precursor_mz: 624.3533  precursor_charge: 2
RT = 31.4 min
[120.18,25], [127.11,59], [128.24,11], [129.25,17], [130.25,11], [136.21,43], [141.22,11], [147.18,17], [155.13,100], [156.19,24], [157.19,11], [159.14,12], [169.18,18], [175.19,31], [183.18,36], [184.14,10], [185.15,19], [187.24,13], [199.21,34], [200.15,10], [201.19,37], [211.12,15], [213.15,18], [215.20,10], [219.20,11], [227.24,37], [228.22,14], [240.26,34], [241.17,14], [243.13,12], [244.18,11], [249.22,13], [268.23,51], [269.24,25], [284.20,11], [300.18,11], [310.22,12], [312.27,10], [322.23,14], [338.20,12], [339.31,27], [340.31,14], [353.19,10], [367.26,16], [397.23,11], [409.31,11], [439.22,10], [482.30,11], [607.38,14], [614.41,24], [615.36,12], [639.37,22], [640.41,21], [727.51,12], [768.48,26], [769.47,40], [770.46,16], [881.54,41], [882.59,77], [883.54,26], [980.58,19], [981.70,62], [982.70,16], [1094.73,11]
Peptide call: GPIVLETVTYR
Reliability: 99%
Runners-up: none
Calculated monoisotopic mass: 1246.6921 Da | Precursor error: -0.1 ppm | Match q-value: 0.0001 | Protein: Pyruvate dehydrogenase E1 component subunit alpha (551103, A0A7M7H5K1) | Residues whose order the peaks leave open: G1-P2, T7-V8
Peak annotations: b2 155.13, a2 127.11, b3 268.23, imm(Y) 136.21, y7 881.54, a3 240.26, y1 175.19, a4 339.31, y6 768.48, y5 639.37, y8 980.58, b4 367.26, y2 338.20, y3 439.22

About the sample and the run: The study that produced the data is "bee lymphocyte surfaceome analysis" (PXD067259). Species sampled: Apis mellifera. The sample: material: hemocytes; extract: cell-surface tryptic shaving peptides. For digestion, trypsin was used. The peptide ions were fragmented by HCD; the mass spectrometer was Orbitrap Exploris 240. The fragment scans are low resolution (about ±0.5 m/z).